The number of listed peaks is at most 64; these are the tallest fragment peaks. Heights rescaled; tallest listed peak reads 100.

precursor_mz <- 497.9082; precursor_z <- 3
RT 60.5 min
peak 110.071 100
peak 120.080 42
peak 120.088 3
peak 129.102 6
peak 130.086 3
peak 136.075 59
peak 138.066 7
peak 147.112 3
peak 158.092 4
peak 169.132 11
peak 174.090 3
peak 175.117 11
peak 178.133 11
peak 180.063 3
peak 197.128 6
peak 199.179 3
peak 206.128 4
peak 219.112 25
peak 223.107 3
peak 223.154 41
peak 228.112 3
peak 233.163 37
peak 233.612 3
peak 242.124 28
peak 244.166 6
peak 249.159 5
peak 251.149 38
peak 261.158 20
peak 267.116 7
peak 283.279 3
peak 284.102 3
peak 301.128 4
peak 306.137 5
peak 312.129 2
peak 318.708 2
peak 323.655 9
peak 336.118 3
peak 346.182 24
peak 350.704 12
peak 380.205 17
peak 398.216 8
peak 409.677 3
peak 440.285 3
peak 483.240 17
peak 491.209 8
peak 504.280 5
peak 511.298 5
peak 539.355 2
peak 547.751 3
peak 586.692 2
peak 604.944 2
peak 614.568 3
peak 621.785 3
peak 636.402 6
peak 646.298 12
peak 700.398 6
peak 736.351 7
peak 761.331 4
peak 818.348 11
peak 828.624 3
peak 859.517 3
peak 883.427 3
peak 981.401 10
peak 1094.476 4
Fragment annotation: no assignments
First choice: unidentified

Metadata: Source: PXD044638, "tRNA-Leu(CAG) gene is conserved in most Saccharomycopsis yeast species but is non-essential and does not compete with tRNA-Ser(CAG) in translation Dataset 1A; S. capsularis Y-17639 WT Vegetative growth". The sample was sourced from Saccharomycopsis capsularis. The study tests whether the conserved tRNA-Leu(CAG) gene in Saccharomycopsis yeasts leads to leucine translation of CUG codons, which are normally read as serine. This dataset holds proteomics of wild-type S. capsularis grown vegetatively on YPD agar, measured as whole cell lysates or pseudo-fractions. Experimental condition: strain: NRRL Y-17639; genotype: wild type; material: cells; medium: YPD agar; time: vegetative growth, 3 days. Protease used: trypsin. These are HCD spectra acquired on Q Exactive.